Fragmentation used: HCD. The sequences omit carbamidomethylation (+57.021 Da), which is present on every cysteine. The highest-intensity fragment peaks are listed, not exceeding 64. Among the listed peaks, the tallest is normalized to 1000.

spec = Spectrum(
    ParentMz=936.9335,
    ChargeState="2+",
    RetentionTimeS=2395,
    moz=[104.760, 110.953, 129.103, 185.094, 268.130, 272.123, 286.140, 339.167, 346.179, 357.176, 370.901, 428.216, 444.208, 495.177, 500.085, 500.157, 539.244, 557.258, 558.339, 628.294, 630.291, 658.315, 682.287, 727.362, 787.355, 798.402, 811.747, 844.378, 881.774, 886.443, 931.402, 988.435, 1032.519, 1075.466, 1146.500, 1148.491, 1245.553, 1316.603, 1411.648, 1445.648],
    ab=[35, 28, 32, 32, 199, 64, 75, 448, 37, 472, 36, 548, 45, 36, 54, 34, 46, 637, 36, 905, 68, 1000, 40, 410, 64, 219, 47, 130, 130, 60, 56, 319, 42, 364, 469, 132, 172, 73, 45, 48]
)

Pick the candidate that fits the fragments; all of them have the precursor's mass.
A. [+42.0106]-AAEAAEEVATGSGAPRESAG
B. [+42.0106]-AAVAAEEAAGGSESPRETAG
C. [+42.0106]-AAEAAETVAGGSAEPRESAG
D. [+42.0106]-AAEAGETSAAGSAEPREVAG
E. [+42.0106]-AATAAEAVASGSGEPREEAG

Answer: E
Matched b and y ions: 1 for A, 1 for B, 1 for C, 1 for D and 17 for E.

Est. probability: 0.99
Annotation:
m/z 185.094: b2
m/z 268.130: b3-H2O
m/z 272.123: internal AAE
m/z 286.140: b3
m/z 339.167: b4-H2O
m/z 357.176: b4
m/z 428.216: b5
m/z 539.244: b6-H2O
m/z 557.258: b6
m/z 628.294: b7
m/z 658.315: y6
m/z 727.362: b8
m/z 787.355: y7
m/z 798.402: b9
m/z 844.378: y8
m/z 931.402: y9
m/z 988.435: y10
m/z 1075.466: y11
m/z 1146.500: y12
m/z 1316.603: y14
m/z 1445.648: y15